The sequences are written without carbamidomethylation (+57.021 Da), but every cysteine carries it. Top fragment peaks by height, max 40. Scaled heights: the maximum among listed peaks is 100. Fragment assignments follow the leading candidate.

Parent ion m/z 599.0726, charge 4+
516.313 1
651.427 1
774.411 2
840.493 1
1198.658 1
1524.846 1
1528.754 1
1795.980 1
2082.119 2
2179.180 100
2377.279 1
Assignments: no ion series assigned
Suggested sequence: unassigned
Measured neutral mass: 2392.261 Da

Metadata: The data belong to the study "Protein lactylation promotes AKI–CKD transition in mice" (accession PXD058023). Species of origin: Mus musculus. Enzyme: trypsin. Spectrometer: timsTOF Pro. These are deconvoluted peaks, so an ion of higher charge, the precursor included, can appear at its 1+ m/z.